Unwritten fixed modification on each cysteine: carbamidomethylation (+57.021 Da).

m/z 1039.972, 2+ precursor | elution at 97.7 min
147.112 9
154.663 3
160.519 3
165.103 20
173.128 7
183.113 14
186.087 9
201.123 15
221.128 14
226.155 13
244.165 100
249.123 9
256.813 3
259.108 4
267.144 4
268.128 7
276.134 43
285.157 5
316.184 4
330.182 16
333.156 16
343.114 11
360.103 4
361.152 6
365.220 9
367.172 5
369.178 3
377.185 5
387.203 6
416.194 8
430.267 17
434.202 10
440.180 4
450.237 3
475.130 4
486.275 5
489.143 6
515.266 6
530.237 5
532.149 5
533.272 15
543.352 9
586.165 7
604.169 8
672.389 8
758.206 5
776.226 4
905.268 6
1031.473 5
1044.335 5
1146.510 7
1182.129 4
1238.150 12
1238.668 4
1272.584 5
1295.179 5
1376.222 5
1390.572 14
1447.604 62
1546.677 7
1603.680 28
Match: VTFQGVGDEDDEDEISVPK
How sure: 99%
Chemical formula: C88H135N21O37 | Theoretical neutral mass: 2077.9328 Da | Share of listed intensity explained: 71% | Backbone bonds with an ion: 12 of 18 | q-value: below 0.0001
Explained peaks: 147.112 [y1] | 173.128 [a2] | 183.113 [b2-H2O] | 186.087 [internal-QG] | 201.123 [b2] | 221.128 [internal-TF-CO] | 226.155 [y2-H2O] | 244.165 [y2] | 249.123 [internal-TF] | 276.134 [internal-FQ] | 285.157 [internal-QGV] | 330.182 [b3-H2O] | 333.156 [internal-FQG] | 360.103 [internal-DED] | 430.267 [y4] | 434.202 [internal-TFQG] | 475.130 [internal-DEDD] | 489.143 [internal-EDDE] | 515.266 [b5-H2O] | 533.272 [b5] | 543.352 [y5] | 672.389 [y6] | 1031.473 [y9] | 1146.510 [y10] | 1390.572 [y12] | 1447.604 [y13] | 1546.677 [y14] | 1603.680 [y15]

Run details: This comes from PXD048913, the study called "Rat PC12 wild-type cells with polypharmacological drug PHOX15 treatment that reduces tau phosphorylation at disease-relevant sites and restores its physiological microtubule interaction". Sample origin: Rattus norvegicus. Proteins were subjected to digestion with trypsin. Tandem mass spectra were obtained on Q Exactive.